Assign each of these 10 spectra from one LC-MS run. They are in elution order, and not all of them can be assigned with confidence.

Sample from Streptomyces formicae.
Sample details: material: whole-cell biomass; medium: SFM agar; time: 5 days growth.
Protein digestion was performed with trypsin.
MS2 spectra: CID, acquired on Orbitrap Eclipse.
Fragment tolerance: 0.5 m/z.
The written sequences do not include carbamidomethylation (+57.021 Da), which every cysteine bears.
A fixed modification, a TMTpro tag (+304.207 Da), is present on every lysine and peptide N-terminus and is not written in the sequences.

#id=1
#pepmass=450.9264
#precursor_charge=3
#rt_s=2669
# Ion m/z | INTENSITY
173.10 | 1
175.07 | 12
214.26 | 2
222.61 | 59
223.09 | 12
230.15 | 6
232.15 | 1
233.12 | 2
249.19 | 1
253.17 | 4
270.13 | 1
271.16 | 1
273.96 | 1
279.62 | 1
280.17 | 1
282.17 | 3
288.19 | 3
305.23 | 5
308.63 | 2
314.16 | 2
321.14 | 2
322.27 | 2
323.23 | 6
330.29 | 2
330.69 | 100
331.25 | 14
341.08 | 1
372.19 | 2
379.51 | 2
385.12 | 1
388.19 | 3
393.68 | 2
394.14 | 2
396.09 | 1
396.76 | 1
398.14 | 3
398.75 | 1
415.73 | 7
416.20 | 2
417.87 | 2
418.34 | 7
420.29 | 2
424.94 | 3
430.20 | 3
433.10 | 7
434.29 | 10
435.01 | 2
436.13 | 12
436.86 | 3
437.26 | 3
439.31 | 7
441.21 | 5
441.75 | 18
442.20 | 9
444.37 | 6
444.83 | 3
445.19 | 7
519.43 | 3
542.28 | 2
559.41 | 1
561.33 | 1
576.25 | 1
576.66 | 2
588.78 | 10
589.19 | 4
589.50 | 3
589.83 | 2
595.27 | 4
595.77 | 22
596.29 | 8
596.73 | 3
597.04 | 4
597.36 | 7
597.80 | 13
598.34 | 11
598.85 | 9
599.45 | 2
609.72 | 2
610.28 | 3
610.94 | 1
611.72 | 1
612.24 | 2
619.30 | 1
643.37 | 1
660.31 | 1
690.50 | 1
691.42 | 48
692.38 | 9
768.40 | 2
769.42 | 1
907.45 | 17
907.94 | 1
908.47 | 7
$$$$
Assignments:
| m/z | ion |
|---|---|
| 330.69 | y5(2+) |
| 222.61 | y3(2+) |
| 691.42 | b4 |
| 907.45 | b6 |
| 331.25 | y2 |
| 175.07 | y1 |
| 588.78 | b8(2+) |
| 692.38 | b4 M+1 |
| 418.34 | b1 |
| 444.37 | y3 |
| 519.43 | b2 |
| 542.28 | y4-17 |
Proposed peptide: ITGDTDIRR (prob. 0.98)
Precursor mass error: -1.0 ppm
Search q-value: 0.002

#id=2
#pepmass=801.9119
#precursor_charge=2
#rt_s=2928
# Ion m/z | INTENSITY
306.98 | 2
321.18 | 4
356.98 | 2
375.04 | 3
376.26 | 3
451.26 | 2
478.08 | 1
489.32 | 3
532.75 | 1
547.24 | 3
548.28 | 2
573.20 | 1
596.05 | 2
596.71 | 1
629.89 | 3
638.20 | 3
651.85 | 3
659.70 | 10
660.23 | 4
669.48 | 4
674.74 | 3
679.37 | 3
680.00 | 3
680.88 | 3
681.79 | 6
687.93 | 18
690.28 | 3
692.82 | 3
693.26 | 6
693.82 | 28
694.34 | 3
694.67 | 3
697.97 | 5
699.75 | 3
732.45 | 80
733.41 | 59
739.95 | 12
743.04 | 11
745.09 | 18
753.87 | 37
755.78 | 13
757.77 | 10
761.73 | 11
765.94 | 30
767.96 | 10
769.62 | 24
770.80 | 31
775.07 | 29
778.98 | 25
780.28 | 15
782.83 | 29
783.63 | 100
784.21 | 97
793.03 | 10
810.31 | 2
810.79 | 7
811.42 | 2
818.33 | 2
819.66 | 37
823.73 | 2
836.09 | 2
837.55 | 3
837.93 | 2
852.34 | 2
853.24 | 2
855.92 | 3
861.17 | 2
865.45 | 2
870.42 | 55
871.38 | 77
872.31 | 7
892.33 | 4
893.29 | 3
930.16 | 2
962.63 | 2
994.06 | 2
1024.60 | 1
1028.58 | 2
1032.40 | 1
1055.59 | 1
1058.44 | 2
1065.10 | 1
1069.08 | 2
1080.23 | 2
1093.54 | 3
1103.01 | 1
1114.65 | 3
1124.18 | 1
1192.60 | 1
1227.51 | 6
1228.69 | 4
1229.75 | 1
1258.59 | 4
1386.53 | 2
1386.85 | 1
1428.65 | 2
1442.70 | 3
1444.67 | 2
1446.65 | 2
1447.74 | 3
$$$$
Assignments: nothing assigned
Proposed peptide: no confident match

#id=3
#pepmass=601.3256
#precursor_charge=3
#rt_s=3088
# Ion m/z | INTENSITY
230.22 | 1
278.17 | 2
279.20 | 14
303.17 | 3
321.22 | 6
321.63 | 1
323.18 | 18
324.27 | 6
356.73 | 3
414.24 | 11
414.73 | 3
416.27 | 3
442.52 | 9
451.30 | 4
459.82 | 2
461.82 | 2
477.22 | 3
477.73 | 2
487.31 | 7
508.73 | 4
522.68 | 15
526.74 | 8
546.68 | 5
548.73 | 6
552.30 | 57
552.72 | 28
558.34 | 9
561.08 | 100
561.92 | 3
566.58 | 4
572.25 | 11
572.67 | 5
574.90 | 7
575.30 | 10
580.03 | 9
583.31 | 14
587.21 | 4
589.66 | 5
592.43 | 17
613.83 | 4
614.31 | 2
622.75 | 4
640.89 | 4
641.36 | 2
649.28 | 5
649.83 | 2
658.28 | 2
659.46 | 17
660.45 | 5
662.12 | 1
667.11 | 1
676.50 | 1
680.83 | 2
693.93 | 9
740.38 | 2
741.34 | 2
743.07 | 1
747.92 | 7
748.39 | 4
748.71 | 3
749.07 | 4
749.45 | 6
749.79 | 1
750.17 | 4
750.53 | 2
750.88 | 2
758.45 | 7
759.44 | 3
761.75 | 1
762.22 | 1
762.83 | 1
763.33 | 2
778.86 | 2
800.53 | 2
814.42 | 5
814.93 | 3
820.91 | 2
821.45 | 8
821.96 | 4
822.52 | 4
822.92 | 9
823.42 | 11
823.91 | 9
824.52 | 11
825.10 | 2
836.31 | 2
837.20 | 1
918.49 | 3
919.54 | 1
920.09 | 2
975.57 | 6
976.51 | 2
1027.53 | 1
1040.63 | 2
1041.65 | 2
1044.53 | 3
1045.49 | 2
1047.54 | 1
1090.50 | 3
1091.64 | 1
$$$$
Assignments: nothing assigned
Proposed peptide: unidentified

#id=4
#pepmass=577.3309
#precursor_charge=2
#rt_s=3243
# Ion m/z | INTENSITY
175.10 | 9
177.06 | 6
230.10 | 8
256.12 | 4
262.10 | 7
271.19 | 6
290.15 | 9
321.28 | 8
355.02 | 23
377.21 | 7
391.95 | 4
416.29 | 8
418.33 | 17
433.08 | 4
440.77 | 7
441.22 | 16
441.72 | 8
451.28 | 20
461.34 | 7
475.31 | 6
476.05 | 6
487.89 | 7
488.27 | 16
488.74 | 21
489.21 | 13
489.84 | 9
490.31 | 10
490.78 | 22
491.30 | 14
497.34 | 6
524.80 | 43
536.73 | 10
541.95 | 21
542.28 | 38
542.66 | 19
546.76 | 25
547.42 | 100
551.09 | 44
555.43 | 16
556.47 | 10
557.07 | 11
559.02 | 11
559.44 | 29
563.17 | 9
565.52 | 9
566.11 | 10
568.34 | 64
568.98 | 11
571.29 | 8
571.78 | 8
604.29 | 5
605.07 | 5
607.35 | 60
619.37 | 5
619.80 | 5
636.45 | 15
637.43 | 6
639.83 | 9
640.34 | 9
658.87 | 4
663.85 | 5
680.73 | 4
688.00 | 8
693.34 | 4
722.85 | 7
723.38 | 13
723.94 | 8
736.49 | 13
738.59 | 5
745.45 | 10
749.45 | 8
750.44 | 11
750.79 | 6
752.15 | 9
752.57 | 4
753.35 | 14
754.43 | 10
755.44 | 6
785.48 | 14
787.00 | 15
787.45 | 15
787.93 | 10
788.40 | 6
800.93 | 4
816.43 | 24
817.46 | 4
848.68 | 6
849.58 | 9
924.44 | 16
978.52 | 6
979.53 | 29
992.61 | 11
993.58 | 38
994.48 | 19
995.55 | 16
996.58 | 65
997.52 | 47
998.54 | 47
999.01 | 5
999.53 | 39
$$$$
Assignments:
| m/z | ion |
|---|---|
| 547.42 | b2 |
| 568.34 | precursor-18(2+) |
| 607.35 | y5 |
| 979.53 | b6 |
| 816.43 | b5 |
| 418.33 | b1 |
| 736.49 | y6 |
| 745.45 | b4 |
| 175.10 | y1 |
| 817.46 | b5 M+1 |
Proposed peptide: LEPTAYR (prob. 0.85)
Precursor mass error: +0.8 ppm
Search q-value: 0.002

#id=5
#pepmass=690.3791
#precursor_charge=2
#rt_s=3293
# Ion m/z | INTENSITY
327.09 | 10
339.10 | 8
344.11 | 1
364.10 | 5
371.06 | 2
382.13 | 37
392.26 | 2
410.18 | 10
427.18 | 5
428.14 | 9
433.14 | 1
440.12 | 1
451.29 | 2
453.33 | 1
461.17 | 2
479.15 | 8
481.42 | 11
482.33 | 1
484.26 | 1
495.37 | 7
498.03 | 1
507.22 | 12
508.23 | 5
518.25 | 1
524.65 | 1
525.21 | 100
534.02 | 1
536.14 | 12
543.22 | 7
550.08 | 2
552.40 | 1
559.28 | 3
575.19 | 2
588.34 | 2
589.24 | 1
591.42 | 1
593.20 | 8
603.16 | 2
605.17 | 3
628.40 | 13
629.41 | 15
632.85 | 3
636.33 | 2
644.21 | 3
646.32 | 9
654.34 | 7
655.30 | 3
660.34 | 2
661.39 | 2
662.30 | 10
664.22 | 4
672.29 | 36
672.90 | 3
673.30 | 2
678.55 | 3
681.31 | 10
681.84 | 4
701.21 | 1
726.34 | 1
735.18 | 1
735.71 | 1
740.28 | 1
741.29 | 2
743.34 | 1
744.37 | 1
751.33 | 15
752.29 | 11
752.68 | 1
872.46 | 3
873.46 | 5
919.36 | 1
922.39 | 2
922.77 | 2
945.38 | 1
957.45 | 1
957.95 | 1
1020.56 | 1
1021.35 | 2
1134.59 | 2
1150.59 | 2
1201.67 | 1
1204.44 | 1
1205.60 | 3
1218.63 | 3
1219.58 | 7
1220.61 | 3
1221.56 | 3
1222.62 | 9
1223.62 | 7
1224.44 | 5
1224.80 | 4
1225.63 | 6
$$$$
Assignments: nothing assigned
Proposed peptide: no confident match

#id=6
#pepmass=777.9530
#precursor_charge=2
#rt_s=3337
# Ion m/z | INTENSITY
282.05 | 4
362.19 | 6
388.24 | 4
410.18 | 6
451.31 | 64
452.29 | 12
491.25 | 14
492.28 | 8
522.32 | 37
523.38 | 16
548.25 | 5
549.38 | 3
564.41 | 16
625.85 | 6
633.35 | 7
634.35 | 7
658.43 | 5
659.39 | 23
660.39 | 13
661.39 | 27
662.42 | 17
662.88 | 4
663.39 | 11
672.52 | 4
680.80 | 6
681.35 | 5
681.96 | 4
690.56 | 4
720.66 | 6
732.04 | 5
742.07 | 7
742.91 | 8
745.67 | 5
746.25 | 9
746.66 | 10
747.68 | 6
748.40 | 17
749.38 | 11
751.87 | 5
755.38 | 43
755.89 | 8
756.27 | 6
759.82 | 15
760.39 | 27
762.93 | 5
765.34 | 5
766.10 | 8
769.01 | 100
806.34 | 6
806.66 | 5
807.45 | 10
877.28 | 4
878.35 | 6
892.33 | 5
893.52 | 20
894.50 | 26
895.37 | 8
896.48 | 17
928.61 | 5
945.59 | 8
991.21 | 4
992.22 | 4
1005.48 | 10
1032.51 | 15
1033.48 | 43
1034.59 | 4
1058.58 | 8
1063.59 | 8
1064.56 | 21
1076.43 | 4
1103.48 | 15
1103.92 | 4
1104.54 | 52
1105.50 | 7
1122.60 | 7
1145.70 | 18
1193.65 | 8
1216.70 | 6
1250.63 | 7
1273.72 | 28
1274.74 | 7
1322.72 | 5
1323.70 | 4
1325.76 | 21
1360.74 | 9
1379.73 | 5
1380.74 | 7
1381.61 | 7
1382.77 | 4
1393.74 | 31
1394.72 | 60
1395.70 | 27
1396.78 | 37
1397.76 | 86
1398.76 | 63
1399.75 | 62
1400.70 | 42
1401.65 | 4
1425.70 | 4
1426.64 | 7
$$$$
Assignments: nothing assigned
Proposed peptide: unassigned

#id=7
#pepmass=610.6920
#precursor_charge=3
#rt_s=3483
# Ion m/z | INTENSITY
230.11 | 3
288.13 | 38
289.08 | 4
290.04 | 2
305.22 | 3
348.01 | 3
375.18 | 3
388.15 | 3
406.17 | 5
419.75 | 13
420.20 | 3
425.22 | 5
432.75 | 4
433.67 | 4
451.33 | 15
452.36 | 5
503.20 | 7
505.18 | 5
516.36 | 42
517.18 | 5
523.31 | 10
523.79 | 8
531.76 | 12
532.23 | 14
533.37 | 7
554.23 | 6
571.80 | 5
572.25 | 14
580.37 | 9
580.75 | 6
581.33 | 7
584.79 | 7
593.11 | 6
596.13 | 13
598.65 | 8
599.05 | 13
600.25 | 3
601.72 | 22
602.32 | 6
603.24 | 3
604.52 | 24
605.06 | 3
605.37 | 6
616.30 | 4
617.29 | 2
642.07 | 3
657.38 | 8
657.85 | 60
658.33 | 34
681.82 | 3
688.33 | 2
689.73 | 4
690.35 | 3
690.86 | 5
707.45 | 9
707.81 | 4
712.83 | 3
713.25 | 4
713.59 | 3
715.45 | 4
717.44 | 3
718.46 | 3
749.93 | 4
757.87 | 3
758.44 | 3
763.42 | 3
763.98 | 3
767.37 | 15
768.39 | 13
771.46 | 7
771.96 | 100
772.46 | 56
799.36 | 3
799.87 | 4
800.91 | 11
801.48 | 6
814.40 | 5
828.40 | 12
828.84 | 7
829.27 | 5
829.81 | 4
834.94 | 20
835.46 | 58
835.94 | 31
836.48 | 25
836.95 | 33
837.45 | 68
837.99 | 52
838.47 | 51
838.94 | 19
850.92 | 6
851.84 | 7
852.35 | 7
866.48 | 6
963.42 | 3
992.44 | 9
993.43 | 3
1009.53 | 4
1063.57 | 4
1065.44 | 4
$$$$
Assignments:
| m/z | ion |
|---|---|
| 771.96 | b8(2+) |
| 657.85 | b6(2+) |
| 516.36 | y4 |
| 288.13 | y2 |
| 419.75 | b2(2+) |
| 828.40 | b9(2+) |
| 707.45 | b7(2+) |
| 992.44 | y8 |
| 517.18 | y4 M+1 |
| 406.17 | b1 |
| 993.43 | y8 M+1 |
Proposed peptide: TKPYTDVELR (prob. 0.65)

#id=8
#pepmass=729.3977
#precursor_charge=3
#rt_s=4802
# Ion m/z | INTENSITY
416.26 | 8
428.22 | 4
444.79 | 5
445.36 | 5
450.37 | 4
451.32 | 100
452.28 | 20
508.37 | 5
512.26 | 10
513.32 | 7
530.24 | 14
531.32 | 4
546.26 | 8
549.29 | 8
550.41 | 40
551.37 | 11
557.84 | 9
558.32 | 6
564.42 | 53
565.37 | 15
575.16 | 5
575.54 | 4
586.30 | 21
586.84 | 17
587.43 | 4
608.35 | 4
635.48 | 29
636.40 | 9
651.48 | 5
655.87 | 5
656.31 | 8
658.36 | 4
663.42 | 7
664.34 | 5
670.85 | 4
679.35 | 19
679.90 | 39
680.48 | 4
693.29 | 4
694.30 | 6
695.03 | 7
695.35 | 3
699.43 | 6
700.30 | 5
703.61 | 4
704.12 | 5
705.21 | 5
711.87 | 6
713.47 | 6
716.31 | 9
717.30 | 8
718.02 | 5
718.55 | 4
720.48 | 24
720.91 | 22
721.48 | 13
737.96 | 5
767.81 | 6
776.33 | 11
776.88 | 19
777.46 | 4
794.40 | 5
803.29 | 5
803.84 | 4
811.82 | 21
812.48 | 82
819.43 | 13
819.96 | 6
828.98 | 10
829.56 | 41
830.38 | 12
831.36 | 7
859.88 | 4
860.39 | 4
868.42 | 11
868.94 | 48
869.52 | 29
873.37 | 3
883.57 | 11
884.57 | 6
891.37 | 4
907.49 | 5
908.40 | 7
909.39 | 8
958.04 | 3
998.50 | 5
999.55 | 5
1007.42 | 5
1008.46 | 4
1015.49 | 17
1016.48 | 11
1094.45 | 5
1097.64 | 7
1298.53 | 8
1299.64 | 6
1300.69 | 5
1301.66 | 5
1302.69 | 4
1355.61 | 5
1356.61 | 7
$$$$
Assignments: nothing assigned
Proposed peptide: unassigned

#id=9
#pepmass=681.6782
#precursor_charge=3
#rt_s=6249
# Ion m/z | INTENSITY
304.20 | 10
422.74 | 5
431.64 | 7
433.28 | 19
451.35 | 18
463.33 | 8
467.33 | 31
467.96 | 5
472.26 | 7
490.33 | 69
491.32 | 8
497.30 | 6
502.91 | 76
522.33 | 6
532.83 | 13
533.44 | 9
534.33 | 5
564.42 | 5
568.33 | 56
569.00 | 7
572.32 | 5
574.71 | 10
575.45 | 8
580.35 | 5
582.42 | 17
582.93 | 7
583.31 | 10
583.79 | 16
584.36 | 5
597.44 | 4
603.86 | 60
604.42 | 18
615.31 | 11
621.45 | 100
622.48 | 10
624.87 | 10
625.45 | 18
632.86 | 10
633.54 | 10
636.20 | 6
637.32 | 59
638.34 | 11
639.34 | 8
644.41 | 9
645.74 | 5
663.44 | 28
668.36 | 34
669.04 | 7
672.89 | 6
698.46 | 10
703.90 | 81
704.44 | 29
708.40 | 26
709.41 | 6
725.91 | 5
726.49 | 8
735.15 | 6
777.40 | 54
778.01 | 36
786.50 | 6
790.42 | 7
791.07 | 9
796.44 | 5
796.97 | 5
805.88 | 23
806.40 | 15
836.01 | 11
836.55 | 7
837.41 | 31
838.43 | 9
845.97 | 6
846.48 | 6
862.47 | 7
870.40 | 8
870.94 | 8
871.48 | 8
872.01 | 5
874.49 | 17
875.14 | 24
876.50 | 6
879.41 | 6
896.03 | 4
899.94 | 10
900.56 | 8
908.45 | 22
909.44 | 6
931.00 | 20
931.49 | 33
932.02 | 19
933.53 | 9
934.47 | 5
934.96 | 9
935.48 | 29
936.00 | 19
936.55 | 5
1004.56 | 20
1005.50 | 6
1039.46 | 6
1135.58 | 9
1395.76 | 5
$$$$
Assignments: nothing assigned
Proposed peptide: unknown

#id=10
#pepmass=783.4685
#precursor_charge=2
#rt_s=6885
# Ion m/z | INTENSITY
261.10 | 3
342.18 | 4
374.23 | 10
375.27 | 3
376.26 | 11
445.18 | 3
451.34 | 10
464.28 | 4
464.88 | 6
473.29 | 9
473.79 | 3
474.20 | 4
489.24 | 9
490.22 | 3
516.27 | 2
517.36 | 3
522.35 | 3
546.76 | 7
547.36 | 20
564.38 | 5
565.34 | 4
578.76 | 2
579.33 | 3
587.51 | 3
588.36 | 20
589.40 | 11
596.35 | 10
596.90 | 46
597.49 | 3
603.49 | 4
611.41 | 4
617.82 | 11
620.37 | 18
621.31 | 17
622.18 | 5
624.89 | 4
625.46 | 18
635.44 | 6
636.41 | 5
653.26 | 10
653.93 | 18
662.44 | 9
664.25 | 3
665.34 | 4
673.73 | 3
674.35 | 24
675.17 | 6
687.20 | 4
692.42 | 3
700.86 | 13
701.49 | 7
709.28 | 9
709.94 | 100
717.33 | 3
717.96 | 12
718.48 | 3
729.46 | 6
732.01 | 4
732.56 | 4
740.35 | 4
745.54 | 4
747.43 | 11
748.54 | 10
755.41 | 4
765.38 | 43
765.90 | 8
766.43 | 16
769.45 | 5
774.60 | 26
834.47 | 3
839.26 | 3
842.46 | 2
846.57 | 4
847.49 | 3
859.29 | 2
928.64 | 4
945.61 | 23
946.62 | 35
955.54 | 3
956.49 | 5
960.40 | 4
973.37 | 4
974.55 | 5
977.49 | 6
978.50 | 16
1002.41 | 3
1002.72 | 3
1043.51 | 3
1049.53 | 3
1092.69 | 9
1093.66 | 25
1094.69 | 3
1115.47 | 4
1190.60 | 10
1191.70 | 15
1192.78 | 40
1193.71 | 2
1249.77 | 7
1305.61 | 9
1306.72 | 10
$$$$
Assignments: nothing assigned
Proposed peptide: no confident match